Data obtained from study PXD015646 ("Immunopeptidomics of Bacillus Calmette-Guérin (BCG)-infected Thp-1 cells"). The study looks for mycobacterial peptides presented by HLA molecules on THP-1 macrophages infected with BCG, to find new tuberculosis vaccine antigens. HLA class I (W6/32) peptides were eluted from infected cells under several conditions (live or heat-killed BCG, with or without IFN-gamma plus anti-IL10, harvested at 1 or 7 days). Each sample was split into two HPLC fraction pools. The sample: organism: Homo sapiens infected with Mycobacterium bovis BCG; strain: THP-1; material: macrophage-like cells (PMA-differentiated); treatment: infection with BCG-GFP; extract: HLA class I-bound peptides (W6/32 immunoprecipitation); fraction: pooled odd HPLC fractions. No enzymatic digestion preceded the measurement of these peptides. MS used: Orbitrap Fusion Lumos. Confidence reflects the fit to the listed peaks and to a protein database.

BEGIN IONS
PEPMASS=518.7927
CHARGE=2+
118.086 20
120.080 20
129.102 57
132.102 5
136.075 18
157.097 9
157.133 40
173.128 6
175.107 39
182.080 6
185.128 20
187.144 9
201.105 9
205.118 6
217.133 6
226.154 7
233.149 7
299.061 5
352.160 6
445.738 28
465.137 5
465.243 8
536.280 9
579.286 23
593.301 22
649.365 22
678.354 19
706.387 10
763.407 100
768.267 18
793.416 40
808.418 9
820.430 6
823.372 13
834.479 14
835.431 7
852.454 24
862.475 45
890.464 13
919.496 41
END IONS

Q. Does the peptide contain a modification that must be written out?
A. No modifications to list.

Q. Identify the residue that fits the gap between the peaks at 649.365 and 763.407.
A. They sit 114.042 apart, and that matches asparagine (N) (residue mass 114.043).

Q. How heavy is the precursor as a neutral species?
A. 1035.571 Da, the result of (m/z minus 1.00728) times 2.

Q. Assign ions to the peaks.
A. y1 +V at 118.086 | y2 +G at 175.107 | y8 at 852.454 | b2 +AL at 185.128 | b5 +VDH at 536.280 | b6 +L at 649.365 | b7 +N at 763.407 | b8 +V at 862.475 | b9 +G at 919.496 | y2-H2O at 157.097 | y8-NH3 at 835.431 | a2 at 157.133 | a8 at 834.479 | internal-VDH at 352.160 | internal-LVDH at 465.243

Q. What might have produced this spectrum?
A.
#1 ALVDHLNVGV, probability 99%

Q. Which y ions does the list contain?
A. y1, y2 and y8.

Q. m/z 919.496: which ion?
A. mz=919.496; ion=b9; description=the first 9 residues (ALVDHLNVG), charge 1+